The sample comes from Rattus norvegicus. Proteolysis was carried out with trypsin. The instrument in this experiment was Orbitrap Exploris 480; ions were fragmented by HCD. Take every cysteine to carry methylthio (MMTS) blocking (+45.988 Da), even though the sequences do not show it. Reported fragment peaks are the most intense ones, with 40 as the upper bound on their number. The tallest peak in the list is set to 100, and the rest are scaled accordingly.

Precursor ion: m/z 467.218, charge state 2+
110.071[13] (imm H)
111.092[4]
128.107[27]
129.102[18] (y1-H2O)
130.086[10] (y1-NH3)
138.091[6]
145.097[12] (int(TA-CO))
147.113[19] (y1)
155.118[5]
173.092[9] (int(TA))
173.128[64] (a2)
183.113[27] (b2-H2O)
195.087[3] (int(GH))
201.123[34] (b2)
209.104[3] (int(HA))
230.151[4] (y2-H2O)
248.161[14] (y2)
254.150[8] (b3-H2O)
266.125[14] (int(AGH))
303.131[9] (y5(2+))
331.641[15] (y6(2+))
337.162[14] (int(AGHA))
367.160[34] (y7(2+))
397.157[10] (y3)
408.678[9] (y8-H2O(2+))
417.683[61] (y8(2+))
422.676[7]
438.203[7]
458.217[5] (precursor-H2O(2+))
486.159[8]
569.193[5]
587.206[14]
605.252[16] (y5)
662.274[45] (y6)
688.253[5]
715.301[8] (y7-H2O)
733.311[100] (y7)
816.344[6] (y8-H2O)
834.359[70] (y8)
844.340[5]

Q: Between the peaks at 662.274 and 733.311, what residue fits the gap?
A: The gap comes to 71.037. The residue that fits is alanine (A), residue mass 71.037.

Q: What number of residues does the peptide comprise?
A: Length: 9 residues.

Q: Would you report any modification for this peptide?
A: None.

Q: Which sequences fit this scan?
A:
1) VTAGHACTK (prob. 99%)

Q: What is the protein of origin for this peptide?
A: Fructose-bisphosphate aldolase (Aldob, F7FHU2), residues 265 to 273.

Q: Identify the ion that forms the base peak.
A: The annotation at m/z 733.311 is y7, which stands for the last 7 residues (AGHACTK), charge 1+.

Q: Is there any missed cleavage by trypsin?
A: None were missed.